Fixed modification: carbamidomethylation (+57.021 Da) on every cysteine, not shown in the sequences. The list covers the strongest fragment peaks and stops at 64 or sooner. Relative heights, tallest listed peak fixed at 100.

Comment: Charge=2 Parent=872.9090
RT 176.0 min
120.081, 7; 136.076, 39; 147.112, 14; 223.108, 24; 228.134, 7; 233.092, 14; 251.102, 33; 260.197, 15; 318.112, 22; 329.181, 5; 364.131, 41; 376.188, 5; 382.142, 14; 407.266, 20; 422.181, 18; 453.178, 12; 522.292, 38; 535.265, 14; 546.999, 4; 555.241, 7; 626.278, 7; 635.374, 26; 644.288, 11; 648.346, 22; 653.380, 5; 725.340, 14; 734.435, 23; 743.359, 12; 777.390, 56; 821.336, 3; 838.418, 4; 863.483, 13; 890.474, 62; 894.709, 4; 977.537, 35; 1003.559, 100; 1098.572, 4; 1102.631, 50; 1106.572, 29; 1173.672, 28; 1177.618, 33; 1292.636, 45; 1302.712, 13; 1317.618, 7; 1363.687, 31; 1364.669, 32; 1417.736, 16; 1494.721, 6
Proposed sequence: YSMADAENEVIDFLK (prob. 0.99)
Modified residues: none; Theoretical neutral mass: 1743.8026 Da; Error: +0.5 ppm; Intensity explained: 52%; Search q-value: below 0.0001; From protein: Probable oligoribonuclease (C08B6.8, Q17819); Stretches of unproven order: Y1-S2
Ion assignments:
120.081, 7 = imm. F; 136.076, 39 = imm. Y; 147.112, 14 = y1; 223.108, 24 = a2; 228.134, 7 = none; 233.092, 14 = b2-H2O; 251.102, 33 = b2; 260.197, 15 = y2; 318.112, 22 = internal MAD; 329.181, 5 = none; 364.131, 41 = b3-H2O; 376.188, 5 = internal IDF; 382.142, 14 = b3; 407.266, 20 = y3; 422.181, 18 = none; 453.178, 12 = b4; 522.292, 38 = y4; 535.265, 14 = none; 546.999, 4 = none; 555.241, 7 = none; 626.278, 7 = none; 635.374, 26 = y5; 644.288, 11 = none; 648.346, 22 = none; 653.380, 5 = none; 725.340, 14 = none; 734.435, 23 = y6; 743.359, 12 = none; 777.390, 56 = none; 821.336, 3 = none; 838.418, 4 = none; 863.483, 13 = y7; 890.474, 62 = none; 894.709, 4 = none; 977.537, 35 = y8; 1003.559, 100 = none; 1098.572, 4 = none; 1102.631, 50 = none; 1106.572, 29 = y9; 1173.672, 28 = none; 1177.618, 33 = y10; 1292.636, 45 = y11; 1302.712, 13 = none; 1317.618, 7 = none; 1363.687, 31 = y12; 1364.669, 32 = none; 1417.736, 16 = none; 1494.721, 6 = y13

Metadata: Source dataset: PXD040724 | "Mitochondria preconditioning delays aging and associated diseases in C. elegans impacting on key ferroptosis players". Sample from Caenorhabditis elegans. The study asks whether mild iron depletion, through frataxin silencing or the iron chelator bipyridine, protects C. elegans against hypoxia-, age- and proteotoxicity-induced neuromuscular decline, possibly by counteracting ferroptosis. Proteomics of worm lysates was used to examine the mechanism. Conditions of this sample: material: whole worms; extract: tryptic digest of worm lysate. The digestion used trypsin. For these measurements the instrument was Q Exactive.